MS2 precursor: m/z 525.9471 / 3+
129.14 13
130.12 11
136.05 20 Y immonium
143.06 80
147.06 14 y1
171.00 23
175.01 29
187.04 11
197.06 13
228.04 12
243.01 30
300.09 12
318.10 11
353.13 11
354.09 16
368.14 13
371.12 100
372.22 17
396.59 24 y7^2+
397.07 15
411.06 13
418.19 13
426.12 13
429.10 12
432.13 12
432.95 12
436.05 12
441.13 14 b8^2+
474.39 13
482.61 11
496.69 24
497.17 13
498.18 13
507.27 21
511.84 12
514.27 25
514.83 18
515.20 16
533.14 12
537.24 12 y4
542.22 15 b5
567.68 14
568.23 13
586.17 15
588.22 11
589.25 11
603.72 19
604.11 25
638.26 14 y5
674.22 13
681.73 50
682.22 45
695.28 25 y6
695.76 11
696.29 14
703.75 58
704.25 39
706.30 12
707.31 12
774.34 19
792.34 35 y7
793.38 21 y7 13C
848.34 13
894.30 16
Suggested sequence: IELEGLEPGTYNIK 0.90
Modified residues: none
Monoisotopic mass: 1574.8192 Da
Bonds covered: 6 of 13
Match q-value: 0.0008

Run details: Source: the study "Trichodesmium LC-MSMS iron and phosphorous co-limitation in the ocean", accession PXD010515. organism=Trichodesmium erythraeum IMS101. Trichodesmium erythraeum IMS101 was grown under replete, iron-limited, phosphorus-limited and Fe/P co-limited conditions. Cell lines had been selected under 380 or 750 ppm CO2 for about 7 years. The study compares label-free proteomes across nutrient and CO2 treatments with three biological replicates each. Recorded for this sample: strain: IMS101. The sample was digested using trypsin. The mass spectrometer was Orbitrap Fusion. Fragment tolerance: 0.5 m/z.